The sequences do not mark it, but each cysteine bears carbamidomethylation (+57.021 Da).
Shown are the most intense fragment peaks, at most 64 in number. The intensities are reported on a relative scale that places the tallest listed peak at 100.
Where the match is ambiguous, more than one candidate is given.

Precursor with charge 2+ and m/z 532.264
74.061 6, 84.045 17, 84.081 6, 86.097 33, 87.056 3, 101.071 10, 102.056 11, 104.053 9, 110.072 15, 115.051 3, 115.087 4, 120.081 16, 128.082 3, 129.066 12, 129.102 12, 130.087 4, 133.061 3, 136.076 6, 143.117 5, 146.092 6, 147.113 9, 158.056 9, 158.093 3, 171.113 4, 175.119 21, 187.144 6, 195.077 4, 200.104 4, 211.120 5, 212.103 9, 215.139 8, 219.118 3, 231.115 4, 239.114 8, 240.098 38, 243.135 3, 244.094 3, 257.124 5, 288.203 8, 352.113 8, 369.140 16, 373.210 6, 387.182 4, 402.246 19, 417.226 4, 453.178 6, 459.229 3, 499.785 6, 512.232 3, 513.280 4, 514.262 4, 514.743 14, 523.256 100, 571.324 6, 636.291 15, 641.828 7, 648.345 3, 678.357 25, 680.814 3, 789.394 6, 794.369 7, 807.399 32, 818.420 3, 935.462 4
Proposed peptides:
1. QQEFENIR	firm
Modified residues: none
Matched intensity: 60%
Cleavages seen: 6 of 7
From protein: DNA endonuclease RBBP8 (RBBP8, Q99708)
Residues: 103-110
Observed mass: 1062.513 Da
Stretches of unproven order: F4-E5
Assigned peaks:
| m/z | ion |
|---|---|
| 84.045 | immonium E-H2O |
| 86.097 | immonium L/I |
| 87.056 | immonium N |
| 101.071 | a1 |
| 102.056 | immonium E |
| 120.081 | immonium F |
| 158.093 | y1-NH3 |
| 175.119 | y1 |
| 239.114 | b2-H2O |
| 240.098 | b2-NH3 |
| 244.094 | internal EN |
| 257.124 | b2 |
| 288.203 | y2 |
| 369.140 | b3-NH3 |
| 402.246 | y3 |
| 459.229 | y7-H2O++ |
| 513.280 | y4-H2O |
| 514.262 | y4-NH3 |
| 523.256 | prec-H2O++ |
| 678.357 | y5 |
| 789.394 | y6-H2O |
| 807.399 | y6 |
| 935.462 | y7 |

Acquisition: Organism: Homo sapiens. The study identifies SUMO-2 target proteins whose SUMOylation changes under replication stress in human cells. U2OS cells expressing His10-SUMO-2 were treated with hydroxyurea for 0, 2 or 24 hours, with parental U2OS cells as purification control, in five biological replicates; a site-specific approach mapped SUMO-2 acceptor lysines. Conditions of this sample: strain: U2OS; treatment: untreated; time: 0 h; extract: His10-SUMO-2 conjugate purification (denaturing). Digestion enzyme: trypsin. Peptide fragmentation: HCD.